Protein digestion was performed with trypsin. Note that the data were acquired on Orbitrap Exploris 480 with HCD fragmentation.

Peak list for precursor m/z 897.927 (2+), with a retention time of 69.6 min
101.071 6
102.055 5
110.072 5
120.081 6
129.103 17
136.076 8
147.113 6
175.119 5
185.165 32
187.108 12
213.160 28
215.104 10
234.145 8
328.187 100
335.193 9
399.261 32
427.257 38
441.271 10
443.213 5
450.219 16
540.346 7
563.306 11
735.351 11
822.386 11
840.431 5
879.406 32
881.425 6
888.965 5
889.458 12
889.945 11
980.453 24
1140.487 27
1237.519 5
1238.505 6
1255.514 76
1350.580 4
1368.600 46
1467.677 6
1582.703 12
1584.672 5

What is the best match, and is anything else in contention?
#1 VLDVIDC[Carbamidomethyl]TGSGDIDTSK (99%)

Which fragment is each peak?
- y1, 147.113
- y2, 234.145
- y3, 335.193
- y4, 450.219
- y5, 563.306
- y7, 735.351
- y8, 822.386
- y9, 879.406
- y10, 980.453
- y11, 1140.487
- y12, 1255.514
- y13, 1368.600
- y14, 1467.677
- y15, 1582.703
- b2, 213.160
- b3, 328.187
- b4, 427.257
- y1-H2O, 129.103
- y13-H2O, 1350.580
- a2, 185.165
- a4, 399.261
- int. DV-CO, 187.108
- int. DV, 215.104
- int. LDVI, 441.271
- int. DVID, 443.213